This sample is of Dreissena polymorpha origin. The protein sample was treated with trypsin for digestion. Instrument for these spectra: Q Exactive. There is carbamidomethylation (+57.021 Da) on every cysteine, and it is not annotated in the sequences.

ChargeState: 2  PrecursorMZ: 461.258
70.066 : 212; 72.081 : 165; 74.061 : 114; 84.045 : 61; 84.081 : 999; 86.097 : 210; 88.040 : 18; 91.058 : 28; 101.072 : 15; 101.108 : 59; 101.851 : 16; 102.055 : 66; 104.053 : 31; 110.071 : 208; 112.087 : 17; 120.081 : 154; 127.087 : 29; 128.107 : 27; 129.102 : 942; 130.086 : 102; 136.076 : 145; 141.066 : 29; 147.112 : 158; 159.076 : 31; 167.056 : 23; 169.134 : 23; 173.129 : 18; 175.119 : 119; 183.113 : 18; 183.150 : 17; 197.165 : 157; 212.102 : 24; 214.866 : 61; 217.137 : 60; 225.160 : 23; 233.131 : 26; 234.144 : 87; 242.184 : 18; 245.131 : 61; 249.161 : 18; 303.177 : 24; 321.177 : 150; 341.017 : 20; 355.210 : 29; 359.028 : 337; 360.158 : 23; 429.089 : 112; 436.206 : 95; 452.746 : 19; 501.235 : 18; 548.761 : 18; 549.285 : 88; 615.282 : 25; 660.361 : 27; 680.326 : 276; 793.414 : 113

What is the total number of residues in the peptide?
Residues: 8.

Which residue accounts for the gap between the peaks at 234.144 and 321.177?
The residue matching the gap of 87.033 is serine (S), residue mass 87.032.

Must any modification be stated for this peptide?
No reportable modification.

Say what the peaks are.
y1 147.112 | y2 234.144 | y3 321.177 | y4 436.206 | y5 549.285 | y6 680.326 | y7 793.414 | b2 242.184 | y1-H2O 129.102 | y1-NH3 130.086 | b2-NH3 225.160 | b3-H2O 355.210 | a1 101.108 | prec-NH3++ 452.746 | MLD internal 360.158 | imm K-NH3 84.081 | imm L/I 86.097 | imm D 88.040 | imm M 104.053

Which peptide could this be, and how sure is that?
{"KIMLDSSK": "99%"}

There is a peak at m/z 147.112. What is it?
The ion y1 accounts for m/z 147.112: the last residue (K), charge 1+.

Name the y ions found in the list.
y1, y2, y3, y4, y5, y6 and y7.

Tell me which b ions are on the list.
b2.